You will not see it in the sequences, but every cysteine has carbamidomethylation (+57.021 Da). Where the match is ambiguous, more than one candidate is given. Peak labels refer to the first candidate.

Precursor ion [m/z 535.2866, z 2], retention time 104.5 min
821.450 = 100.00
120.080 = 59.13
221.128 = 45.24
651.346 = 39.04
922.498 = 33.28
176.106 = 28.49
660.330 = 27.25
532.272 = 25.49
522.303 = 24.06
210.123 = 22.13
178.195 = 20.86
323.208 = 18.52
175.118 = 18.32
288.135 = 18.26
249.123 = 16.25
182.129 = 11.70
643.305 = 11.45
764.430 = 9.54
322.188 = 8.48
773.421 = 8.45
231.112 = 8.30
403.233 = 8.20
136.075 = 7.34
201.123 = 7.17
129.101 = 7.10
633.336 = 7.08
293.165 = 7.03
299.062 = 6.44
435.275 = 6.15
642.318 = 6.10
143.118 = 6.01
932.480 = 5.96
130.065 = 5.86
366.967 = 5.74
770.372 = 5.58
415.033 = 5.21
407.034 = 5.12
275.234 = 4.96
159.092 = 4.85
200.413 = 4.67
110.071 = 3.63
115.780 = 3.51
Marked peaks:
175.118: y1 +R
322.188: y2 +F
435.275: y3 +I
522.303: y4 +S
651.346: y5 +E
764.430: y6 +L
821.450: y7 +G
922.498: y8 +T
249.123: b2 +FT
633.336: y5-H2O
231.112: b2-H2O
288.135: b3-H2O
221.128: a2
201.123: int. SI
120.080: imm(F)
Candidates:
#1 FTGLESIFR - secure, 99%
Formula: C50H76N12O14
Precursor error: -1.6 ppm
Explained intensity: 59%
Cleavages seen: 8 of 8
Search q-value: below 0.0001
From protein: Prostaglandin reductase 3 (PTGR3, Q8N4Q0)
Protein's organism: Homo sapiens
Observed mass: 1068.559 Da
Residues the ladder does not order: none

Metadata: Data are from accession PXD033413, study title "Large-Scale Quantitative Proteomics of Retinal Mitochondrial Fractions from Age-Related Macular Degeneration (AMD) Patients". The origin of the sample is Homo sapiens. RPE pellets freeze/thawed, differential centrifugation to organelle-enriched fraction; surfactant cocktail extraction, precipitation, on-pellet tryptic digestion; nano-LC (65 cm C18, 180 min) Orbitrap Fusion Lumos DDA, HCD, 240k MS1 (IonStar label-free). Digested with trypsin. Run on Orbitrap Fusion Lumos.